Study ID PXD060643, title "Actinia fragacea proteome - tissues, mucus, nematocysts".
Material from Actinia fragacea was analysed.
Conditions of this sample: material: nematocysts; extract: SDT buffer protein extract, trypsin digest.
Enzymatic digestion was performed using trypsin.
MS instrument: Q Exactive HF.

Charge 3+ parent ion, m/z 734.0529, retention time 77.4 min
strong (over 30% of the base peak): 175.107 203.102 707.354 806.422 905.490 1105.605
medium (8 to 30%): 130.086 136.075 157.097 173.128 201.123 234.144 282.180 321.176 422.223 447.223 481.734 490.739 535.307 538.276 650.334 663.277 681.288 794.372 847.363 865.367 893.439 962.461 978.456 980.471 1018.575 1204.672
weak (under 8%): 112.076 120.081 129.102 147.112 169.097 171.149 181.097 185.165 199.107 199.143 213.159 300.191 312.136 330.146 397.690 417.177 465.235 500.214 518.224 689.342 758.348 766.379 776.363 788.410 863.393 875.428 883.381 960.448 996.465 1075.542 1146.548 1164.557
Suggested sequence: TTPTMSTYLVSIVVGDLTSSK (confidence 99%)
Explained intensity: 78%
Bonds covered: 14 of 20
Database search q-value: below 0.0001
Protein match: Aminopeptidase (LOC116303099, A0A6P8IPN2)
Residues: 281-301
Neutral mass: 2199.137 Da
Order not fixed by the main ion series: P3-Y8
What each peak is:
129.102 → y(1)-H2O
130.086 → y(1)-NH3
136.075 → Imm-Y
147.112 → y(1)
157.097 → VG internal
171.149 → VV-CO internal
173.128 → SI-CO internal
175.107 → a(2)
181.097 → TP-H2O internal
185.165 → LV-CO internal
199.107 → TP internal
199.143 → VV internal
201.123 → SI internal
203.102 → b(2)
213.159 → LV internal
234.144 → y(2)
282.180 → LVS-H2O internal
300.191 → LVS internal
312.136 → PTM-H2O internal
321.176 → y(3)
330.146 → PTM internal
417.177 → PTMS internal
422.223 → y(4)
465.235 → STYL internal
518.224 → PTMST internal
535.307 → y(5)
650.334 → y(6)
681.288 → PTMSTY internal
689.342 → y(7)-H2O
707.354 → y(7)
788.410 → y(8)-H2O
806.422 → y(8)
865.367 → b(8)-H2O
883.381 → b(8)
905.490 → y(9)
978.456 → b(9)-H2O
996.465 → b(9)
1018.575 → y(10)
1105.605 → y(11)
1164.557 → b(11)-H2O
1204.672 → y(12)